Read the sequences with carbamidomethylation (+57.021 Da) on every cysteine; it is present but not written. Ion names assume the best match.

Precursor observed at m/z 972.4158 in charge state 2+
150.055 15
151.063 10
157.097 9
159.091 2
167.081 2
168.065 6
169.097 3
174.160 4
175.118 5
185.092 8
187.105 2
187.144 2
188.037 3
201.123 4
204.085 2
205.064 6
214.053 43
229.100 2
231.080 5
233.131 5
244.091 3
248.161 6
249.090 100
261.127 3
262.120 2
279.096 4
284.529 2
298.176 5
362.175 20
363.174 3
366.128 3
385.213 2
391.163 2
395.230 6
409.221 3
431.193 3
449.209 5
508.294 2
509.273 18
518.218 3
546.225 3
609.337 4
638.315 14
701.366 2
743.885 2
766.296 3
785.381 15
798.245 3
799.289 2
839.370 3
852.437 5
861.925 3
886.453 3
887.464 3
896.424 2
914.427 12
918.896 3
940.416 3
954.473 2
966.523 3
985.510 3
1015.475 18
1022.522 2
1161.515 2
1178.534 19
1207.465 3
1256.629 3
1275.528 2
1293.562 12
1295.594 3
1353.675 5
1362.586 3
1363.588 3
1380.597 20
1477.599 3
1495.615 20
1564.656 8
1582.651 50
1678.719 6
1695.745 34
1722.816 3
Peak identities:
  248.161 y2 +TK
  395.230 y3 +F
  509.273 y4 +N
  638.315 y5 +E
  785.381 y6 +F
  914.427 y7 +E
  1015.475 y8 +T
  1178.534 y9 +Y
  1293.562 y10 +D
  1380.597 y11 +S
  1495.615 y12 +D
  1582.651 y13 +S
  1695.745 y14 +I
  249.090 b2 +TM[Oxidation]
  362.175 b3 +I
  449.209 b4 +S
  766.296 b7 +DSD
  896.424 y7-H2O
  1161.515 y9-NH3
  1362.586 y11-H2O
  1477.599 y12-H2O
  1564.656 y13-H2O
  1678.719 y14-NH3
  839.370 y14-H2O^2
  185.092 b2-CH4SO
  231.080 b2-H2O
  298.176 b3-CH4SO
  431.193 b4-H2O
  546.225 b5-H2O
  940.416 precursor-CH4SO^2
  201.123 IS internal
  233.131 M[Oxidation]I-CO internal
  244.091 EN internal
  261.127 M[Oxidation]I internal
  262.120 NF internal
  279.096 DY internal
  366.128 SDY internal
  391.163 FEN internal
  1363.588 y11-H2O M+1
Shortlist:
- TM[Oxidation]ISDSDYTEFENFTK (99%)
Modified residues: oxidation on M2
Elemental formula: C84H122N18O33S
Precursor mass error: +1.4 ppm
Precursor neutral mass: 1942.817 Da
Stretches of unproven order: T1-M2, T15-K16

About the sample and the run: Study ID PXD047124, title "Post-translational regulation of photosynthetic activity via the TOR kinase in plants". Sample organism: Nicotiana benthamiana. The sample: material: leaf; treatment: biotin labelling; time: 2 h; extract: streptavidin enrichment of biotinylated proteins. Digestion of the proteins employed trypsin. Fragmentation was carried out by HCD, with Q Exactive as the instrument.